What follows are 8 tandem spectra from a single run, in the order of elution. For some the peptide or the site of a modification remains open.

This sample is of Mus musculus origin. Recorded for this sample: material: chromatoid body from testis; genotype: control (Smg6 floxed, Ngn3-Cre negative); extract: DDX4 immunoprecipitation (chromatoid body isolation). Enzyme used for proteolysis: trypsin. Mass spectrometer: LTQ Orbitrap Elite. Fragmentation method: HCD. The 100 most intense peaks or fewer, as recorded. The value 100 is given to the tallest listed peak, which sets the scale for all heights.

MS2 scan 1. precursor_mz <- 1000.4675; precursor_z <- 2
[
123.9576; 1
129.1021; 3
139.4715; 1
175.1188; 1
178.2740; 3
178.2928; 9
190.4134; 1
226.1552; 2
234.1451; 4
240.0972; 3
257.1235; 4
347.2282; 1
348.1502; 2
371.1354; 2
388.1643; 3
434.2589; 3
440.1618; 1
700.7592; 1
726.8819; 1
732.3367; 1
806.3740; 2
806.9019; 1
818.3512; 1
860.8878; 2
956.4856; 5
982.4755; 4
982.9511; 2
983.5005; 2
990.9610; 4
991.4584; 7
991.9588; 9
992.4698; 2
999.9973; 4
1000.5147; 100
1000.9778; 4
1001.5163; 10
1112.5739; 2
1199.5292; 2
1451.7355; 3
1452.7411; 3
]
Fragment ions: 129.1021 y(1)-18; 226.1552 int PK; 234.1451 y(2); 240.0972 b(2)-17; 257.1235 b(2); 347.2282 y(3); 371.1354 b(3)-17; 388.1643 b(3); 434.2589 y(4); 990.9610 precursor-18(2+); 991.4584 precursor-17(2+); 991.9588 precursor-17(2+) M+1; 1451.7355 y(13); 1452.7411 y(13) M+1
Proposed peptide: QQMC[Carbamidomethyl]PKDSKEFADSISK with an M+1 precursor (probable, 90%)
Explained intensity: 23%

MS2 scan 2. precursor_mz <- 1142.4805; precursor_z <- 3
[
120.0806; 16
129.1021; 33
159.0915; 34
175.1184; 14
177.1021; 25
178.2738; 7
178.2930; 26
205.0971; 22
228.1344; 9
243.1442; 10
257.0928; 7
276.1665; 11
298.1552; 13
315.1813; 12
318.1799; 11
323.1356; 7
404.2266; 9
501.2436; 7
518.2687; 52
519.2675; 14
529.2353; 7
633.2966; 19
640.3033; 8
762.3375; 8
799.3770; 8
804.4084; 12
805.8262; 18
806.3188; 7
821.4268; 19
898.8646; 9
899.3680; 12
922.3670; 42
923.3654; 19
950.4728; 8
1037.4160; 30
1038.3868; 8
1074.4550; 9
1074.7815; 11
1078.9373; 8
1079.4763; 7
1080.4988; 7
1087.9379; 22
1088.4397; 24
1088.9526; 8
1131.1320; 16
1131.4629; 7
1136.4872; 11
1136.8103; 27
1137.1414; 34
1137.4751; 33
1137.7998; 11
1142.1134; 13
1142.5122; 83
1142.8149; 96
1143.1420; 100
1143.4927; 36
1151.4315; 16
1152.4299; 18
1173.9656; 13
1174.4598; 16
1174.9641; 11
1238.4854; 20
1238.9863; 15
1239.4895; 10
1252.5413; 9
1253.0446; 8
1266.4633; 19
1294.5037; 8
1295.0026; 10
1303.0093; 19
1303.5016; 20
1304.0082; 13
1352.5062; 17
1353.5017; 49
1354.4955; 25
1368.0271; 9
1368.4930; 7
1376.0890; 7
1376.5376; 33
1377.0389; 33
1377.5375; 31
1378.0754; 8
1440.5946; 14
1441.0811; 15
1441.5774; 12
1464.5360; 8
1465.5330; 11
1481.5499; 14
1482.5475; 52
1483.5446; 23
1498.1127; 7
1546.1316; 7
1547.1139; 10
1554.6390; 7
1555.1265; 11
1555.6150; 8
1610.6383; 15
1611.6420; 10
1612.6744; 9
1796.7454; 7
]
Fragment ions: 120.0806 immonium F; 159.0915 immonium W; 175.1184 y(1); 177.1021 a(2); 205.0971 b(2); 228.1344 int LN; 243.1442 int NK; 276.1665 y(2); 315.1813 int WK; 318.1799 b(3); 404.2266 y(3); 501.2436 y(4)-17; 518.2687 y(4); 519.2675 y(4) M+1; 529.2353 b(5)-17; 633.2966 y(5); 762.3375 y(6); 804.4084 b(7)-17; 805.8262 y(13)(2+); 821.4268 b(7); 898.8646 y(14)(2+); 899.3680 y(14)(2+) M+1; 922.3670 y(7); 923.3654 y(7) M+1; 950.4728 b(8); 1074.4550 y(27)(3+); 1074.7815 y(27)(3+) M+1; 1078.9373 y(18)-18(2+); 1080.4988 b(19)(2+); 1087.9379 y(18)(2+); 1088.4397 y(18)(2+) M+1; 1136.4872 precursor-18(3+); 1136.8103 precursor-17(3+); 1137.1414 precursor-17(3+) M+1; 1137.4751 precursor-17(3+) M+2; 1137.7998 precursor-17(3+) M+3; 1151.4315 y(9); 1152.4299 y(9) M+1; 1173.9656 y(20)(2+); 1174.4598 y(20)(2+) M+1; 1174.9641 y(20)(2+) M+2; 1238.4854 y(21)(2+); 1238.9863 y(21)(2+) M+1; 1239.4895 y(21)(2+) M+2; 1252.5413 b(22)(2+); 1253.0446 b(22)(2+) M+1; 1266.4633 y(10); 1303.0093 y(22)(2+); 1303.5016 y(22)(2+) M+1; 1304.0082 y(22)(2+) M+2; 1353.5017 y(11); 1354.4955 y(11) M+1; 1368.0271 y(23)-17(2+); 1376.5376 y(23)(2+); 1377.0389 y(23)(2+) M+1; 1377.5375 y(23)(2+) M+2; 1440.5946 y(24)(2+); 1464.5360 y(12)-18; 1465.5330 y(12)-17; 1482.5475 y(12); 1483.5446 y(12) M+1; 1546.1316 y(26)-17(2+); 1554.6390 y(26)(2+); 1610.6383 y(13); 1611.6420 y(13) M+1; 1612.6744 b(15)-17; 1796.7454 y(14)
Proposed peptide: GFLNNKFEEGDSSGFWKESN[Deamidated]NDC[Carbamidomethyl]EDNQTR (possible, 55%); GFLNNKFEEGDSSGFWKESNN[Deamidated]DC[Carbamidomethyl]EDNQTR (unlikely, 20%); anything else (unlikely, 25%)
These differ only in where the modification sits.

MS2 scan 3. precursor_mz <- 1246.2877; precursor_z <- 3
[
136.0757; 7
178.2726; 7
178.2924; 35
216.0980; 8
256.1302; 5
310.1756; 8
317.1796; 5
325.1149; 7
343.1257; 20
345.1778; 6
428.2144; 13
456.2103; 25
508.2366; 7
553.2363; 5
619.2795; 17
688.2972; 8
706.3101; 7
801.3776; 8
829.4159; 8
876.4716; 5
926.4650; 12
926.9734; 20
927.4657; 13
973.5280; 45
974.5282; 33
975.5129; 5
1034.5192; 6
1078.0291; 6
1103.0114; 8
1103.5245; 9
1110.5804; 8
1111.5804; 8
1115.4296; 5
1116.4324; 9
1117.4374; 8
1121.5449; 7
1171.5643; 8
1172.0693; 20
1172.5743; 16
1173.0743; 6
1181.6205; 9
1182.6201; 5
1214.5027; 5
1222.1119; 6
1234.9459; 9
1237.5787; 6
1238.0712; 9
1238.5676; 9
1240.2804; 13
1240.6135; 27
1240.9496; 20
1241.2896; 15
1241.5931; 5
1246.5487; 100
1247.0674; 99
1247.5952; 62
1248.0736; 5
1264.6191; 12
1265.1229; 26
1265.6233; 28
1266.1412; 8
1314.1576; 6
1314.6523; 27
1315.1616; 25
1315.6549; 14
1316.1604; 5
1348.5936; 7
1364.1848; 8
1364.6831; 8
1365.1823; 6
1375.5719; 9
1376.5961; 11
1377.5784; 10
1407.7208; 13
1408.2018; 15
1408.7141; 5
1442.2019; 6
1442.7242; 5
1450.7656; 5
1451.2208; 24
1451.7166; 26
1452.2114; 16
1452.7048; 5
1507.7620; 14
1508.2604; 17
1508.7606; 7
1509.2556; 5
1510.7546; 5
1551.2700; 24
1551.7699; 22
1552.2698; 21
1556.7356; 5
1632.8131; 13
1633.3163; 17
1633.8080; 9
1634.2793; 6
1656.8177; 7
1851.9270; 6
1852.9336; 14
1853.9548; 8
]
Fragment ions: 136.0757 immonium Y; 216.0980 b(2); 343.1257 b(4)-17; 345.1778 int SSGL; 456.2103 b(5)-17; 619.2795 b(6)-17; 706.3101 b(7)-17; 876.4716 y(8); 926.9734 y(17)(2+); 973.5280 y(9); 974.5282 y(9) M+1; 1034.5192 y(19)(2+); 1078.0291 y(20)(2+); 1110.5804 y(10); 1111.5804 y(10) M+1; 1121.5449 y(21)(2+); 1172.0693 y(22)(2+); 1172.5743 y(22)(2+) M+1; 1173.0743 y(22)(2+) M+2; 1181.6205 y(11); 1182.6201 y(11) M+1; 1240.2804 precursor-18(3+); 1240.6135 precursor-18(3+) M+1; 1240.9496 precursor-18(3+) M+2; 1241.2896 precursor-18(3+) M+3; 1265.1229 y(24)(2+); 1265.6233 y(24)(2+) M+1; 1314.6523 y(25)(2+); 1315.1616 y(25)(2+) M+1; 1315.6549 y(25)(2+) M+2; 1316.1604 y(25)(2+) M+3; 1364.1848 y(26)(2+); 1364.6831 y(26)(2+) M+1; 1365.1823 y(26)(2+) M+2; 1407.7208 y(27)(2+); 1442.2019 y(28)-18(2+); 1442.7242 y(28)-17(2+); 1451.2208 y(28)(2+); 1451.7166 y(28)(2+) M+1; 1452.2114 y(28)(2+) M+2; 1452.7048 y(28)(2+) M+3; 1507.7620 y(29)(2+); 1508.2604 y(29)(2+) M+1; 1508.7606 y(29)(2+) M+2; 1509.2556 y(29)(2+) M+3; 1551.2700 y(30)(2+); 1551.7699 y(30)(2+) M+1; 1552.2698 y(30)(2+) M+2; 1632.8131 y(31)(2+); 1633.3163 y(31)(2+) M+1; 1633.8080 y(31)(2+) M+2; 1656.8177 y(15); 1852.9336 y(17)
Proposed peptide: QSSGLYSLSSVVSVTSSSQPVTC[Carbamidomethyl]N[Deamidated]VAHPATNTKVDK (probable, 95%)
Precursor mass error: +4.0 ppm | Explained intensity: 55%

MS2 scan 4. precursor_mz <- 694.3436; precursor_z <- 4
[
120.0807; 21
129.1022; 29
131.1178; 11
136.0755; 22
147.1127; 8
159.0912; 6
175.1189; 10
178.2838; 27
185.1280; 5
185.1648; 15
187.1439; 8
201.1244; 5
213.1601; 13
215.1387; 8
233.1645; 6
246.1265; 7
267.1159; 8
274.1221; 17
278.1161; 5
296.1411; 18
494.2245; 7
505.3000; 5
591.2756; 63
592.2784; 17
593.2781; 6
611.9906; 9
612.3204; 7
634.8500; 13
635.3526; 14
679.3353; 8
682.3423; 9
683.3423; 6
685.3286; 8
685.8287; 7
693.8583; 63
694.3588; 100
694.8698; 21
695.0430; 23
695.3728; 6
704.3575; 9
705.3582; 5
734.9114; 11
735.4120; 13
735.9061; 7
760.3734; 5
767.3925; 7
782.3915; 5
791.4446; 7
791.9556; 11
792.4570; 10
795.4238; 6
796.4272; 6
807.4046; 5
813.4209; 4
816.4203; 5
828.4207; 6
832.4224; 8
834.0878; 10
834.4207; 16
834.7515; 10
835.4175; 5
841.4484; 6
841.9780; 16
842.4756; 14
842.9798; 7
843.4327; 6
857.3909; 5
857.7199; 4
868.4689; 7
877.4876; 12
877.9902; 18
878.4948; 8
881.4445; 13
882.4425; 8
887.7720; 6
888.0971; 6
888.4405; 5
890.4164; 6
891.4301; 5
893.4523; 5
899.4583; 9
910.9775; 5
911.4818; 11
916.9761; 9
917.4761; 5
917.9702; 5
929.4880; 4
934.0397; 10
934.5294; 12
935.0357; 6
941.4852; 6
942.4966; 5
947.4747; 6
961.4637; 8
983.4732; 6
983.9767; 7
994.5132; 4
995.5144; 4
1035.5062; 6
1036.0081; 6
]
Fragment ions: 120.0807 immonium F; 136.0755 immonium Y; 175.1189 y(1); 246.1265 a(2); 274.1221 b(2); 296.1411 y(5)(2+); 494.2245 y(4); 591.2756 y(5); 592.2784 y(5) M+1; 593.2781 y(5) M+2; 704.3575 y(6); 705.3582 y(6) M+1; 760.3734 b(13)-17(2+); 832.4224 y(7); 834.0878 y(21)(3+); 834.4207 y(21)(3+) M+1; 834.7515 y(21)(3+) M+2; 961.4637 y(8); 1035.5062 b(17)(2+); 1036.0081 b(17)(2+) M+1
Proposed peptide: LC[Carbamidomethyl]YNADFEKLKPGYLEQLPGMMR with an M+1 precursor (probable, 90%)
Explained intensity: 25% | Taxon: Mus musculus

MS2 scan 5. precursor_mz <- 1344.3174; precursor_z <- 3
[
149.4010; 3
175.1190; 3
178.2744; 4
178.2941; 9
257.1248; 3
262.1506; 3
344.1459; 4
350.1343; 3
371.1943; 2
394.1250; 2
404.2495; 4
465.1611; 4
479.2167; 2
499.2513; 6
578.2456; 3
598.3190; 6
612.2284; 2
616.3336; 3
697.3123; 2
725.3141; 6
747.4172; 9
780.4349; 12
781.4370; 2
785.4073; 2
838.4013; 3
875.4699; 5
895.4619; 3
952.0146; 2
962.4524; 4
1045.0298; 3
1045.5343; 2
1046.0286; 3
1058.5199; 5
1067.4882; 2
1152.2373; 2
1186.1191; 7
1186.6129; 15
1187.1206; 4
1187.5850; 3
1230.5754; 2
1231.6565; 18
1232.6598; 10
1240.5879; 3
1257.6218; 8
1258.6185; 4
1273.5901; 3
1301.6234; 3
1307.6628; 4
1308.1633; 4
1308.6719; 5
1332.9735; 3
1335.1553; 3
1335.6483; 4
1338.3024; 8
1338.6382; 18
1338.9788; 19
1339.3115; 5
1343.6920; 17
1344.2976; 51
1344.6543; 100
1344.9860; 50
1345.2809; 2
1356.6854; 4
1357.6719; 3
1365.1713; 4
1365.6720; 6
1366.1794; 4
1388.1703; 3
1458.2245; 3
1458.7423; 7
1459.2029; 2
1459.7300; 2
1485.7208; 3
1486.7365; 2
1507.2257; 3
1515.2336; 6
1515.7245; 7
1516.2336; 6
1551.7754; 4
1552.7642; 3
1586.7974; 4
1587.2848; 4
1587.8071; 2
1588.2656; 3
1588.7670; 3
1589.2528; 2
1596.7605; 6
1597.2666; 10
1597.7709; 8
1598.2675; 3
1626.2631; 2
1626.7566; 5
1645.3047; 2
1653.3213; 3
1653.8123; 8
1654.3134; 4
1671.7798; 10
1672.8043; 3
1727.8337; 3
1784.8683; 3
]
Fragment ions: 175.1190 y(1); 262.1506 y(2); 344.1459 b(3); 350.1343 int DYA; 394.1250 int DDY; 465.1611 int DDYA; 578.2456 b(5); 616.3336 y(10)(2+); 725.3141 b(6); 747.4172 y(6); 785.4073 y(13)-17(2+); 838.4013 b(7); 875.4699 y(7); 1186.1191 y(20)(2+); 1186.6129 y(20)(2+) M+1; 1187.1206 y(20)(2+) M+2; 1231.6565 y(10); 1232.6598 y(10) M+1; 1307.6628 y(22)(2+); 1308.1633 y(22)(2+) M+1; 1308.6719 y(22)(2+) M+2; 1338.3024 precursor-17(3+); 1338.6382 precursor-17(3+) M+1; 1338.9788 precursor-17(3+) M+2; 1339.3115 precursor-17(3+) M+3; 1356.6854 y(23)-17(2+); 1365.1713 y(23)(2+); 1365.6720 y(23)(2+) M+1; 1366.1794 y(23)(2+) M+2; 1458.2245 y(24)(2+); 1515.2336 y(25)(2+); 1515.7245 y(25)(2+) M+1; 1516.2336 y(25)(2+) M+2; 1588.2656 y(26)-17(2+); 1588.7670 y(26)-17(2+) M+1; 1596.7605 y(26)(2+); 1597.2666 y(26)(2+) M+1; 1597.7709 y(26)(2+) M+2; 1598.2675 y(26)(2+) M+3; 1653.3213 y(27)(2+); 1653.8123 y(27)(2+) M+1; 1654.3134 y(27)(2+) M+2
Proposed peptide: LDDYAFLYNWDNEPKEDTTLQNLPMKQPFQLSR with an M+1 precursor (probable, 90%)
Explained intensity: 38% | Taxon: Mus musculus

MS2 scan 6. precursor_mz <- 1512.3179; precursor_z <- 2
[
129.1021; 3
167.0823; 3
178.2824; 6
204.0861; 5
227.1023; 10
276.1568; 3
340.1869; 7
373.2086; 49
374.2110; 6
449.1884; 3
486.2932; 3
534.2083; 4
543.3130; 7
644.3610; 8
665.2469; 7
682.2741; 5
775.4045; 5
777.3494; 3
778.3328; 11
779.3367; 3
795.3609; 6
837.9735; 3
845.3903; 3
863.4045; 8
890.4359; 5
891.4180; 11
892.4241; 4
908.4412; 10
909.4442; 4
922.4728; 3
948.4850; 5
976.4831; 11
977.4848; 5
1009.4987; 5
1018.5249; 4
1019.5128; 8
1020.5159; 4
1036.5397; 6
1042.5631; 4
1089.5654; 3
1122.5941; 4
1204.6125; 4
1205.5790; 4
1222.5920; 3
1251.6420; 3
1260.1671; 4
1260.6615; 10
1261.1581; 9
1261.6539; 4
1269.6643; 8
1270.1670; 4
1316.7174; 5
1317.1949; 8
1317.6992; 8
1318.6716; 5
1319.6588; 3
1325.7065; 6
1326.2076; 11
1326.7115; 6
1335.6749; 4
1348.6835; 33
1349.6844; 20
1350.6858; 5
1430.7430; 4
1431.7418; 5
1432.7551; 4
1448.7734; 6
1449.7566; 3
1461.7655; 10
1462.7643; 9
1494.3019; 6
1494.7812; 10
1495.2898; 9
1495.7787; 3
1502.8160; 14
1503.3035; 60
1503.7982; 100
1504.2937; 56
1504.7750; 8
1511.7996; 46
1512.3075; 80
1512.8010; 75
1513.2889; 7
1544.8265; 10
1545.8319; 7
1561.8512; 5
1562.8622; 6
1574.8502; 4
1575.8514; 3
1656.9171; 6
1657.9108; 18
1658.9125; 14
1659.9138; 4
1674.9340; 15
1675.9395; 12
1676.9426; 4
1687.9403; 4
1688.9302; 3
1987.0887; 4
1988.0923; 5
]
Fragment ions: 129.1021 y(1)-18; 227.1023 int PE; 276.1568 y(2); 340.1869 int LPE; 373.2086 y(3); 374.2110 y(3) M+1; 486.2932 y(4); 534.2083 b(5)-17; 543.3130 y(5); 644.3610 y(6); 665.2469 b(6)-17; 682.2741 b(6); 775.4045 y(7); 777.3494 b(7)-18; 778.3328 b(7)-17; 779.3367 b(7)-17 M+1; 795.3609 b(7); 837.9735 b(15)(2+); 890.4359 b(8)-18; 891.4180 b(8)-17; 892.4241 b(8)-17 M+1; 908.4412 b(8); 909.4442 b(8) M+1; 922.4728 y(8); 1009.4987 y(9); 1018.5249 b(9)-18; 1019.5128 b(9)-17; 1020.5159 b(9)-17 M+1; 1036.5397 b(9); 1042.5631 b(19)-17(2+); 1122.5941 y(10); 1205.5790 b(11)-17; 1222.5920 b(11); 1251.6420 y(11); 1260.1671 b(23)-18(2+); 1260.6615 b(23)-17(2+); 1261.1581 b(23)-17(2+) M+1; 1261.6539 b(23)-17(2+) M+2; 1316.7174 b(24)-18(2+); 1317.1949 b(24)-17(2+); 1317.6992 b(24)-17(2+) M+1; 1318.6716 b(12)-17; 1325.7065 b(24)(2+); 1326.2076 b(24)(2+) M+1; 1326.7115 b(24)(2+) M+2; 1335.6749 b(12); 1348.6835 y(12); 1349.6844 y(12) M+1; 1350.6858 y(12) M+2; 1430.7430 b(13)-18; 1431.7418 b(13)-17; 1432.7551 b(13)-17 M+1; 1448.7734 b(13); 1461.7655 y(13); 1462.7643 y(13) M+1; 1502.8160 precursor-18(2+); 1503.3035 precursor-17(2+); 1503.7982 precursor-17(2+) M+1; 1504.2937 precursor-17(2+) M+2; 1544.8265 b(14)-17; 1545.8319 b(14)-17 M+1; 1561.8512 b(14); 1562.8622 b(14) M+1; 1574.8502 y(14); 1575.8514 y(14) M+1; 1656.9171 b(15)-18; 1657.9108 b(15)-17; 1658.9125 b(15)-17 M+1; 1659.9138 b(15)-17 M+2; 1674.9340 b(15); 1675.9395 b(15) M+1; 1676.9426 b(15) M+2; 1687.9403 y(15); 1688.9302 y(15) M+1; 1987.0887 y(18); 1988.0923 y(18) M+1
Proposed peptide: QNNHGMLLKGEILLLPELSFMTGIPEK with an M+1 precursor (confident, 99%)
Explained intensity: 70% | Taxon: Mus musculus

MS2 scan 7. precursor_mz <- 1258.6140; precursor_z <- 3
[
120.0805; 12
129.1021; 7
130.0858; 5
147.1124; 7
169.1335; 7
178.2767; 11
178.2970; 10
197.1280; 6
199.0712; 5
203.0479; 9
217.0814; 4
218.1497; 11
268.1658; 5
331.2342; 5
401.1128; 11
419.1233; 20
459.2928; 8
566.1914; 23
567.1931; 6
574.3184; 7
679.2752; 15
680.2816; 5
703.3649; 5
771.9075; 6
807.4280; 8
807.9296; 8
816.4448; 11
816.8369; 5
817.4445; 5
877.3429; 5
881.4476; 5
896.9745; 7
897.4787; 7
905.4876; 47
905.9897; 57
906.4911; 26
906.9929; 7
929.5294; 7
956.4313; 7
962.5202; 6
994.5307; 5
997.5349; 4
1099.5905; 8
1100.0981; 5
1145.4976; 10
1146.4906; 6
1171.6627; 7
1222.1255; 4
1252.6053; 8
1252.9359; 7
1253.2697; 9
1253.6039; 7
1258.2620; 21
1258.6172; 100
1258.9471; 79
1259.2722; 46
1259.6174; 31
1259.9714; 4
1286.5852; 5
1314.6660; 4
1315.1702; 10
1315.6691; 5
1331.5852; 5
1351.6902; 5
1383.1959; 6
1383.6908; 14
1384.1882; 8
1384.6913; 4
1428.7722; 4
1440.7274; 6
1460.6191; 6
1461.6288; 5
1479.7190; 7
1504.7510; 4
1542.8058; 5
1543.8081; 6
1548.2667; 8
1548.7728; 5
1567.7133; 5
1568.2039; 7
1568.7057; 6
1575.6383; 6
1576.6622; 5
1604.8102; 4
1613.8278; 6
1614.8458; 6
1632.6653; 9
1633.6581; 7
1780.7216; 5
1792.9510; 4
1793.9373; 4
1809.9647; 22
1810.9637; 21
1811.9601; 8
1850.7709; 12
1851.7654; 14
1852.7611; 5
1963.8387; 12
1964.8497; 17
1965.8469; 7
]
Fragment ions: none made
Proposed peptide: unidentified

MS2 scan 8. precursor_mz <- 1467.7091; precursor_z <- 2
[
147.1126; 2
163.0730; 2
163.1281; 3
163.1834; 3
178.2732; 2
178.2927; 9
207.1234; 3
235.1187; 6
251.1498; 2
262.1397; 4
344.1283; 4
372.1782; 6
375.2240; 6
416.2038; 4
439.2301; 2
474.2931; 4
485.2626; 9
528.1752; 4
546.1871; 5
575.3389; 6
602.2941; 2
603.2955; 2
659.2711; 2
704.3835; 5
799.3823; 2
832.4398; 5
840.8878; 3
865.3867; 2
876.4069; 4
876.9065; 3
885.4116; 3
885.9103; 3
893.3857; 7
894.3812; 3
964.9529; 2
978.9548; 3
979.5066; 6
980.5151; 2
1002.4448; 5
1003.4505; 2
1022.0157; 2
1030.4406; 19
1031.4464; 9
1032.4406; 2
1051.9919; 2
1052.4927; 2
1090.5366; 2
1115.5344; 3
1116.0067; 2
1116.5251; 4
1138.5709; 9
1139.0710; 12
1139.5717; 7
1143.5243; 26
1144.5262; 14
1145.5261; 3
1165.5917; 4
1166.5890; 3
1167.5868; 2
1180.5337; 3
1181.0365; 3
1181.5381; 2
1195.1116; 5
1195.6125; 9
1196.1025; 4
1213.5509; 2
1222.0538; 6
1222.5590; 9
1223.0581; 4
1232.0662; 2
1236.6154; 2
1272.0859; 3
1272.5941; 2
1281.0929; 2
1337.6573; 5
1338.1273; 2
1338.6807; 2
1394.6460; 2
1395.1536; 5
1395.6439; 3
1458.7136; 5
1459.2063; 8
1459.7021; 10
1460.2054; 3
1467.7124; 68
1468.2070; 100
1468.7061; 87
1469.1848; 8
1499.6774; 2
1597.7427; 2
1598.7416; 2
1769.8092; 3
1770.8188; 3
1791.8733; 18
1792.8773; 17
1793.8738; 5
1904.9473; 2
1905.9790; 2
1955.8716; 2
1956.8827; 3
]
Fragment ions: 147.1126 y(1); 207.1234 int PH-28; 235.1187 int PH; 251.1498 int HI; 262.1397 y(2); 344.1283 b(3); 372.1782 int PHH; 375.2240 y(3); 474.2931 y(4); 485.2626 int IPHH; 528.1752 b(5)-18; 546.1871 b(5); 575.3389 y(5); 659.2711 b(6); 704.3835 y(6); 832.4398 y(7); 840.8878 b(15)-18(2+); 865.3867 a(8); 876.4069 b(16)-18(2+); 876.9065 b(16)-18(2+) M+1; 885.4116 b(16)(2+); 885.9103 b(16)(2+) M+1; 893.3857 b(8); 894.3812 b(8) M+1; 979.5066 y(8); 980.5151 y(8) M+1; 1002.4448 a(9); 1003.4505 a(9) M+1; 1030.4406 b(9); 1031.4464 b(9) M+1; 1032.4406 b(9) M+2; 1051.9919 b(18)(2+); 1052.4927 b(18)(2+) M+1; 1115.5344 a(10); 1116.0067 b(19)(2+); 1138.5709 y(19)(2+); 1139.0710 y(19)(2+) M+1; 1139.5717 y(19)(2+) M+2; 1143.5243 b(10); 1144.5262 b(10) M+1; 1145.5261 b(10) M+2; 1165.5917 y(9); 1166.5890 y(9) M+1; 1167.5868 y(9) M+2; 1180.5337 b(20)(2+); 1181.0365 b(20)(2+) M+1; 1181.5381 b(20)(2+) M+2; 1195.1116 y(20)(2+); 1195.6125 y(20)(2+) M+1; 1222.0538 b(21)-18(2+); 1222.5590 b(21)-18(2+) M+1; 1223.0581 b(21)-18(2+) M+2; 1236.6154 y(10); 1272.0859 b(22)-17(2+); 1272.5941 b(22)-17(2+) M+1; 1337.6573 y(11); 1394.6460 b(24)(2+); 1395.1536 b(24)(2+) M+1; 1395.6439 b(24)(2+) M+2; 1458.7136 precursor-18(2+); 1459.2063 precursor-18(2+) M+1; 1459.7021 precursor-18(2+) M+2; 1460.2054 precursor-18(2+) M+3; 1597.7427 b(14); 1598.7416 b(14) M+1; 1769.8092 b(16); 1770.8188 b(16) M+1; 1791.8733 y(15); 1792.8773 y(15) M+1; 1793.8738 y(15) M+2; 1904.9473 y(16); 1955.8716 b(17); 1956.8827 b(17) M+1
Proposed peptide: C[Pyro-carbamidomethyl]SLSDIPHHIPEEVTAWFQETVLDK (likely, 70%); anything else (unlikely, 30%)